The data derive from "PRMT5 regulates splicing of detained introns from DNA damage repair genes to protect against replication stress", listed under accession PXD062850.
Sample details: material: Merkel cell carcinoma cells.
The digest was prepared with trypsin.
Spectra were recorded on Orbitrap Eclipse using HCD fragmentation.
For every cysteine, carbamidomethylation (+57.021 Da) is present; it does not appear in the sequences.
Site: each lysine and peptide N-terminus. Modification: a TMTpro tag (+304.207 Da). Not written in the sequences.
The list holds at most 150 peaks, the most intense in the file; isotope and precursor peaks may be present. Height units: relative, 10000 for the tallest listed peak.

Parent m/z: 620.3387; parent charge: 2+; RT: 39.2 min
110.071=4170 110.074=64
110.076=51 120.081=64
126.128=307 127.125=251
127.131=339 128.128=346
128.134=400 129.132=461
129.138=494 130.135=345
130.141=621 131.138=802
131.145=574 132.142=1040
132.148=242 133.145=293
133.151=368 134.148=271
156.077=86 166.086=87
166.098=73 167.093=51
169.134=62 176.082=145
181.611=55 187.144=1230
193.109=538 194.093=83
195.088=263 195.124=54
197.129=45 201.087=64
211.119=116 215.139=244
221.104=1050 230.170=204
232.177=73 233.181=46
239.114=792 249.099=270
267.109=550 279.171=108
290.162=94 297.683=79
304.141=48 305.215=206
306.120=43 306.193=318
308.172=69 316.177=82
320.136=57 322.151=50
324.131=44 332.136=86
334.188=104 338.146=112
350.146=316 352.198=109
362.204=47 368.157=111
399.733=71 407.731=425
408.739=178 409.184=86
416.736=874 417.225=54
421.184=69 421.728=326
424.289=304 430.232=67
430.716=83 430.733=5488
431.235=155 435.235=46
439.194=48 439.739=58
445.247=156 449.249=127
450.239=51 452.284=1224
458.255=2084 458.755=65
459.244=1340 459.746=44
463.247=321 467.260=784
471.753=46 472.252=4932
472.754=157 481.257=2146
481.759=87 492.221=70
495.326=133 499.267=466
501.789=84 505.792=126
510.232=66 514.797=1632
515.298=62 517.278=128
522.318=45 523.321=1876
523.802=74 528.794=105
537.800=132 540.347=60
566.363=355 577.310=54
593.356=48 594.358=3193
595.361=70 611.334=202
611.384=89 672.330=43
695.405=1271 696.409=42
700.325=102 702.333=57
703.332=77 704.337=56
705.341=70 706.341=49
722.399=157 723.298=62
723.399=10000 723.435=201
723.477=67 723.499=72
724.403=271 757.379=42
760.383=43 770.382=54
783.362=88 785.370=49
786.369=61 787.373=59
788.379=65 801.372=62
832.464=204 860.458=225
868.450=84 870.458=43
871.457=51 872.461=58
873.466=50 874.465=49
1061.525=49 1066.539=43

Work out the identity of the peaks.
{"166.086": "y1 +F", "279.171": "y2 +I", "517.278": "y4 +HT", "452.284": "b1 +F", "523.321": "b2 +A", "594.358": "b3 +A", "723.399": "b4 +E", "860.458": "b5 +H", "430.733": "b5++", "481.257": "b6++ +T", "537.800": "b7++ +I", "362.204": "y3-H2O", "499.267": "y4-H2O", "770.382": "y7-H2O", "421.728": "b5-H2O++", "472.252": "b6-H2O++", "528.794": "b7-H2O++", "424.289": "a1", "495.326": "a2", "566.363": "a3", "695.405": "a4", "832.464": "a5", "611.334": "parent-H2O++", "187.144": "internal-TI-CO", "197.129": "internal-TI-H2O", "201.087": "internal-AE", "211.119": "internal-HT-CO", "215.139": "internal-TI", "221.104": "internal-HT-H2O", "239.114": "internal-HT", "249.099": "internal-EH-H2O", "267.109": "internal-EH", "320.136": "internal-AEH-H2O", "334.188": "internal-HTI-H2O", "338.146": "internal-AEH", "350.146": "internal-EHT-H2O", "352.198": "internal-HTI", "368.157": "internal-EHT", "409.184": "internal-AAEH", "439.194": "internal-AEHT", "110.071": "Imm-H", "120.081": "Imm-F", "305.215": "tag ion", "126.128": "tag reporter", "127.125": "tag reporter", "127.131": "tag reporter", "128.128": "tag reporter", "128.134": "tag reporter", "129.132": "tag reporter", "129.138": "tag reporter", "130.135": "tag reporter", "130.141": "tag reporter", "131.138": "tag reporter", "131.145": "tag reporter", "132.142": "tag reporter", "132.148": "tag reporter", "133.145": "tag reporter", "133.151": "tag reporter", "134.148": "tag reporter", "431.235": "b5++ isotope", "472.754": "b6-H2O++ isotope", "481.759": "b6++ isotope", "595.361": "b3 isotope", "696.409": "a4 isotope"}

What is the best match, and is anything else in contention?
{"FAAEHTIF": "99%"}

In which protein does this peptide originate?
Hydroxyacyl-coenzyme A dehydrogenase, mitochondrial (HADH, Q16836), residues 137 to 144.

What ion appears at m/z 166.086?
The identity of the m/z 166.086 peak is y1: the last residue (F), charge 1+.

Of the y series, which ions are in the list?
y1, y2 and y4.

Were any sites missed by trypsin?
None present.